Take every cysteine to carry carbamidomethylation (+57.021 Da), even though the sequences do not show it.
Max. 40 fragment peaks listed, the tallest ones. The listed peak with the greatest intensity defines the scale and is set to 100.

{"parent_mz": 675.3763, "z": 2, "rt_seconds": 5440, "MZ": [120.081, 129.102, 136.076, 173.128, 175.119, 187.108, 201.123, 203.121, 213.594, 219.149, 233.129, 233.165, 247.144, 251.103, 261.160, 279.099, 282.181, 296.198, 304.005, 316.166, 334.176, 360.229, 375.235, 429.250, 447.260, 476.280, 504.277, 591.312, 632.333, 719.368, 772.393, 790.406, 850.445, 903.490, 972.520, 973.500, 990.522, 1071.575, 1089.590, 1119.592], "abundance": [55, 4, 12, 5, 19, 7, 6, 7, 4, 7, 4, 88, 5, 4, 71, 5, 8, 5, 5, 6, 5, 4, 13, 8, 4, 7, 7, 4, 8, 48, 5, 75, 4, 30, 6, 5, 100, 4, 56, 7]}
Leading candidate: LFVSLASQESIR - 0.99
Mods: none; Chemical formula: C60H100N16O19; Calculated mass: 1348.7351 Da; Error: +2.2 ppm; Precursor neutral mass: 1348.738 Da; Residues the ladder does not order: L1-F2, S10-I11
Labelled peaks: 120.081: Imm-F, 173.128: int(SL-CO), 175.119: y1, 187.108: int(VS), 201.123: int(SL), 219.149: int(FV-CO), 233.165: a2, 247.144: int(FV), 261.160: b2, 316.166: int(FVS-H2O), 334.176: int(FVS), 360.229: b3, 375.235: y3, 429.250: b4-H2O, 447.260: b4, 504.277: y4, 632.333: y5, 719.368: y6, 772.393: y7-H2O, 790.406: y7, 903.490: y8, 973.500: y9-NH3, 990.522: y9, 1071.575: y10-H2O, 1089.590: y10

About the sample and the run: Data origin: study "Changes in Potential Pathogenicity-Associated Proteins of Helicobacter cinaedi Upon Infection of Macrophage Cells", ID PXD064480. Sample: Helicobacter cinaedi CCUG 18818 = ATCC BAA-847. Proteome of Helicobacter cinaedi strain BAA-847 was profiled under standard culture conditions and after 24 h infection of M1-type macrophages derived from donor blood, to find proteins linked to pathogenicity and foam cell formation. Conditions of this sample: strain: ATCC BAA-847. The digesting enzyme was trypsin. MS used: Q Exactive HF.